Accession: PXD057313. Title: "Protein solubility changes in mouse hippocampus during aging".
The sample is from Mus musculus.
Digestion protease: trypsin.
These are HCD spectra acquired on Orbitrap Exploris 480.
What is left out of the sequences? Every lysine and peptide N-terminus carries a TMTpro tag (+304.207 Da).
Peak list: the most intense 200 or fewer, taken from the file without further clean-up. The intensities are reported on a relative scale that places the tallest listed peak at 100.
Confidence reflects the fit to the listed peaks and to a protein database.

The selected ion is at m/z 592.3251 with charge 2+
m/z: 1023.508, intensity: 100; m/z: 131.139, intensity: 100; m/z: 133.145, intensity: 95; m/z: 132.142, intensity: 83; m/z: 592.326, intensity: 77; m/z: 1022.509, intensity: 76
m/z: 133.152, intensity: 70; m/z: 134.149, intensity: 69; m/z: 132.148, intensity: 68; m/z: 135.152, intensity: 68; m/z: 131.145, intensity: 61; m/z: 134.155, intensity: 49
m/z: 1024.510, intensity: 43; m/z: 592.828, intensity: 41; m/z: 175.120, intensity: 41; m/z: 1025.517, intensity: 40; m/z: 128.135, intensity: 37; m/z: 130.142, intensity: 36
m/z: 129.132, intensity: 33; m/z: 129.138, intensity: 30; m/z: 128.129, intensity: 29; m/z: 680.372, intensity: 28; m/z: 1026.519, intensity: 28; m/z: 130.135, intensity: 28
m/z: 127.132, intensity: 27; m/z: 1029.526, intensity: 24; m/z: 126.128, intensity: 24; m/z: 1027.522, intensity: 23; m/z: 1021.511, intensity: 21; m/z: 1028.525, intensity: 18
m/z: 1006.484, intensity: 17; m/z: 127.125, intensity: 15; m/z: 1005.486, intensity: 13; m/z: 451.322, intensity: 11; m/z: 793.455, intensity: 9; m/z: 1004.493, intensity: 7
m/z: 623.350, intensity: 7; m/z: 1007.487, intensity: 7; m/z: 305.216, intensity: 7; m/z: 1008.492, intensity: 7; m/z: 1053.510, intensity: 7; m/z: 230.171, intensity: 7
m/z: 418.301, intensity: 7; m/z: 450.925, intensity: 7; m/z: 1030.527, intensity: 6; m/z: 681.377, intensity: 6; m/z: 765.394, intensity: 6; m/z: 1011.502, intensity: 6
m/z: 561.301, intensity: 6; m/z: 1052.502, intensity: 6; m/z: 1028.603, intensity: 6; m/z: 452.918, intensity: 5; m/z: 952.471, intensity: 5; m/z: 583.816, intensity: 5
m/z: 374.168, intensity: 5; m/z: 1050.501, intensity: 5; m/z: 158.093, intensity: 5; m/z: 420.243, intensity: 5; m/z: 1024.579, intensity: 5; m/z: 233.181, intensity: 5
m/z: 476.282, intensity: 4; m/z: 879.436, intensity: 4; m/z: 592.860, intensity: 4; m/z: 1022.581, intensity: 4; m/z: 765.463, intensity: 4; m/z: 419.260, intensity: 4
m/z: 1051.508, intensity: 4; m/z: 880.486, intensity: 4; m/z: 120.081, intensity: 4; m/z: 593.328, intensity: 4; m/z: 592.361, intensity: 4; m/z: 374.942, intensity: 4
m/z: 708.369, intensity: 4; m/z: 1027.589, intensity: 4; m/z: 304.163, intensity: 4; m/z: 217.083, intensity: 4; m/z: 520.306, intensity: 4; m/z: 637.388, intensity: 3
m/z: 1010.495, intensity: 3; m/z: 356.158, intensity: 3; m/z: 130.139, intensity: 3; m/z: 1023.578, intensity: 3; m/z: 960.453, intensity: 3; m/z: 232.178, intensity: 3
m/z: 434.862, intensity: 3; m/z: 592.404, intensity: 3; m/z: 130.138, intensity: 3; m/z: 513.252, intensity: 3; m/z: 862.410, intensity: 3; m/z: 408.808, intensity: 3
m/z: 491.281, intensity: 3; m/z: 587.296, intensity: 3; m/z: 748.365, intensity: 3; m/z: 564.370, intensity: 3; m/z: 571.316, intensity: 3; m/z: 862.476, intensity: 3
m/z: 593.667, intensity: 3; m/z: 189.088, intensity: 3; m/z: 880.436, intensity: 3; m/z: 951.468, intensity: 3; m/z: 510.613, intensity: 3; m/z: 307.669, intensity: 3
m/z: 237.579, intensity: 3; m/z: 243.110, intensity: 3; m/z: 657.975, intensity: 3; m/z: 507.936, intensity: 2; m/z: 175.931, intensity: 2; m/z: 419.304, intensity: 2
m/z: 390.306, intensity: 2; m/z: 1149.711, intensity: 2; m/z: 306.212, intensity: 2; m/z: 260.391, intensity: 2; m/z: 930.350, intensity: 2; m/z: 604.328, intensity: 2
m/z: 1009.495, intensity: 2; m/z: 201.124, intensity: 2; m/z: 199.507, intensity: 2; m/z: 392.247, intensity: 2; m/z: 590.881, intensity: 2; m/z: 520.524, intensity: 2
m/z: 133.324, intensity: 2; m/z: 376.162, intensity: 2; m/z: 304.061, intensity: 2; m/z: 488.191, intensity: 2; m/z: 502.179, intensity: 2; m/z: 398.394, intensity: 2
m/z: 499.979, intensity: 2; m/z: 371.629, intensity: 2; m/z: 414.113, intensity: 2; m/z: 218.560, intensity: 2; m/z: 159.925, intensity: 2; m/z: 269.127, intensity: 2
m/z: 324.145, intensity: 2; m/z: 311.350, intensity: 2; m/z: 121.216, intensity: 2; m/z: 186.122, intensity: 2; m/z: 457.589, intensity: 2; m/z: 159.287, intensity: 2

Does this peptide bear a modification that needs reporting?
No, there is none to report.

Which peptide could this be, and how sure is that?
{"NGFGISER": 0.99}

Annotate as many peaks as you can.
175.120 -> y1, 304.163 -> y2, 561.301 -> y5, 708.369 -> y6, 765.394 -> y7, 419.260 -> b1, 476.282 -> b2, 623.350 -> b3, 680.372 -> b4, 793.455 -> b5, 880.486 -> b6, 158.093 -> y1-NH3, 374.168 -> y3-NH3, 748.365 -> y7-NH3, 862.476 -> b6-H2O, 765.463 -> a5, 583.816 -> prec-NH3²⁺, 592.326 -> prec²⁺, 120.081 -> immonium F, 305.216 -> intact tag, 126.128 -> tag reporter, 127.125 -> tag reporter, 127.132 -> tag reporter, 128.129 -> tag reporter, 128.135 -> tag reporter, 129.132 -> tag reporter, 129.138 -> tag reporter, 130.135 -> tag reporter, 130.138 -> tag reporter, 130.139 -> tag reporter, 130.142 -> tag reporter, 131.139 -> tag reporter, 131.145 -> tag reporter, 132.142 -> tag reporter, 132.148 -> tag reporter, 133.145 -> tag reporter, 133.152 -> tag reporter, 134.149 -> tag reporter, 134.155 -> tag reporter, 135.152 -> tag reporter, 592.828 -> prec²⁺ isotope, 593.328 -> prec²⁺ 2nd isotope, 681.377 -> b4 isotope

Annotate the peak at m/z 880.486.
The signal at m/z 880.486 is annotated b6: the first 6 residues (NGFGIS), charge 1+.

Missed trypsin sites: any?
Missed cleavages: none.